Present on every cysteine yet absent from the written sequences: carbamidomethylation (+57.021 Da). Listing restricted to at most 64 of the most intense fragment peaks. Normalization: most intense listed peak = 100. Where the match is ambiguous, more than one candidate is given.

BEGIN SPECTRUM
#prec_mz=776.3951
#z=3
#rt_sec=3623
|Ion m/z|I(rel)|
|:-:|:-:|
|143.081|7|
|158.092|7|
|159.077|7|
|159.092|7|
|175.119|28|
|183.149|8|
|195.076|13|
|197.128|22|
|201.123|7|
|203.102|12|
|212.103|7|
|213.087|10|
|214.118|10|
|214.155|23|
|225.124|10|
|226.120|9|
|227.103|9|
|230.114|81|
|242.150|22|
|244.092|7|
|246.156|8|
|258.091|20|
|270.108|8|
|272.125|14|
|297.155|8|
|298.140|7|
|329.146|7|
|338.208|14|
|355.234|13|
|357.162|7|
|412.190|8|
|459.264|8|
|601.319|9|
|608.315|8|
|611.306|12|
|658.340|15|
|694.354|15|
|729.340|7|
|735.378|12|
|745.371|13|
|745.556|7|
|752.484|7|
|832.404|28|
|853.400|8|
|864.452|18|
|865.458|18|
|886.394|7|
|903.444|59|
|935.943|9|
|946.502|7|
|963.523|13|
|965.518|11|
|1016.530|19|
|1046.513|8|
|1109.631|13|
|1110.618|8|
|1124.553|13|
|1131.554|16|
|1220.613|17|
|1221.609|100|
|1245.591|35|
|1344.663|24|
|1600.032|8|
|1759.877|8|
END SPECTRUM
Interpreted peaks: 175.119 y1; 246.156 y2; 601.319 y5; 658.340 y6; 745.371 y7; 832.404 y8; 903.444 y9; 1016.530 y10; 1131.554 y11; 1245.591 y12; 1344.663 y13; 242.150 b2; 355.234 b3; 158.092 y1-NH3; 225.124 b2-NH3; 338.208 b3-NH3; 214.155 a2; 244.092 ADG internal; 272.125 DGV internal; 329.146 VND internal
Candidate: QLLQASADGVVNDIASSGHAFAR
Conf.: 0.99
Chemical formula: C99H159N31O34; Mass error: -1.3 ppm; Species: Madurella mycetomatis; Measured neutral mass: 2326.163 Da; Residues whose order the peaks leave open: Q1-L2, Q4-V10, H19-F21
Likely interfering peptide: TQVPCVGISFGIDR/2 at m/z 774.90, with 230.114 b2; 694.354 y6; 864.452 y8; 963.523 y9; 1220.613 y11

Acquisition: Species: Madurella mycetomatis. Sample details: strain: MM55; material: mycelia; treatment: iron limitation; time: 7 days; medium: iron-deplete yeast nitrogen base with glucose and glutamine, pH 6.5; extract: SDS lysate, FASP tryptic digest. enzyme=trypsin. Which instrument and fragmentation? Q Exactive and HCD.